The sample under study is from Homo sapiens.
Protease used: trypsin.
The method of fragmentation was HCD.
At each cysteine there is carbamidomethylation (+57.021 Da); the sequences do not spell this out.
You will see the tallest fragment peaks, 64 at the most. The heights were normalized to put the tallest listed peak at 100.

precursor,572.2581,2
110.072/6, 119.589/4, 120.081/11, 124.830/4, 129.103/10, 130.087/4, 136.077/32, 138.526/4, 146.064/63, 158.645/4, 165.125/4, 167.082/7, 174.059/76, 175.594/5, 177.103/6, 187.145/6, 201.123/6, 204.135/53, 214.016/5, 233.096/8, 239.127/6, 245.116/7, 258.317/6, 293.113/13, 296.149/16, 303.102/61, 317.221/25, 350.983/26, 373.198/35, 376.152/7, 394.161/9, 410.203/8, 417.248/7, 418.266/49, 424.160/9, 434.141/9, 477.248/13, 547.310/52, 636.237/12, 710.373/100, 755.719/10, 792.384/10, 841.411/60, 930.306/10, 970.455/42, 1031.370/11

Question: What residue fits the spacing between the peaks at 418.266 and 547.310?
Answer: Taking the difference yields 129.044, in agreement with glutamate (E), residue mass 129.043.

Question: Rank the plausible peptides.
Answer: [Acetyl]-MEMYETLGK (0.99)

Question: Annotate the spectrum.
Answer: 710.373 is y6+; 174.059 is b1+; 146.064 is a1+; 303.102 is b2+; 841.411 is y7+; 204.135 is y2+; 547.310 is y5+; 418.266 is y4+; 970.455 is y8+; 136.077 is imm. Y; 317.221 is y3+; 293.113 is internal YE; 129.103 is y1-H2O+; 434.141 is b3+; 394.161 is internal YET; 376.152 is internal YET-H2O; 201.123 is y4-NH3++; 130.087 is y1-NH3+